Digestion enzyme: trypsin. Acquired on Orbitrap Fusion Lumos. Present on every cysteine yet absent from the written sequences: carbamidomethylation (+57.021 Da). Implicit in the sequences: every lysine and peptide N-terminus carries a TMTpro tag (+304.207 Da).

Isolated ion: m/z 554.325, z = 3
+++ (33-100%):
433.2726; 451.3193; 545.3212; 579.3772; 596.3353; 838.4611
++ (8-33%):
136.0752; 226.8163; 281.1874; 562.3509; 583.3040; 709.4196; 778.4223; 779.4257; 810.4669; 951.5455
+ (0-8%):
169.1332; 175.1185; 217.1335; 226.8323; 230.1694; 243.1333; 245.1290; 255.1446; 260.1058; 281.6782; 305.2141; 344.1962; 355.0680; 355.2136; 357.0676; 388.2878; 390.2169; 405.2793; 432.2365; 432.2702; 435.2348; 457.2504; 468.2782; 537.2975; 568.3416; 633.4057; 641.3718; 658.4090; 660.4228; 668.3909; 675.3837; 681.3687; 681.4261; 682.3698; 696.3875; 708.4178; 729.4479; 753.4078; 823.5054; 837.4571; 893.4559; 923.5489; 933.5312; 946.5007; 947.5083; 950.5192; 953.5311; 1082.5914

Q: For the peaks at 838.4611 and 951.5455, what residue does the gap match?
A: The distance between the peaks is 113.0844, which fits the residue mass of leucine or isoleucine (L/I), 113.0841.

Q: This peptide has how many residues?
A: 8 amino acid residues.

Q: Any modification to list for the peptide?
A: No, none.

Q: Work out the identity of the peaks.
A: b4 = 838.4611 | b2 = 596.3353 | y1 = 451.3193 | y2 = 579.3772 | b1 = 433.2726 | b3 = 709.4196 | y2-NH3 = 562.3509 | b5 = 951.5455 | a4 = 810.4669 | immonium Y = 136.0752 | intact tag = 305.2141 | a2 = 568.3416 | y2-NH3 2+ = 281.6782 | internal LM = 245.1290 | a3 = 681.4261 | internal MQ = 260.1058 | a5 = 923.5489 | y4 = 823.5054 | internal LE = 243.1333 | a1 = 405.2793 | b5-H2O = 933.5312 | b6 = 1082.5914

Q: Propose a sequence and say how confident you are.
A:
#1 QYLELMQK | 99%

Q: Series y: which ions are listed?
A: y1, y2 and y4.

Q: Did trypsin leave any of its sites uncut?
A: Zero.

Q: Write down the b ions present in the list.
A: b1, b2, b3, b4, b5 and b6.

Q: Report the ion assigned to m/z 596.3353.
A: The peak at m/z 596.3353 belongs to b2, i.e. the first 2 residues (QY), charge 1+.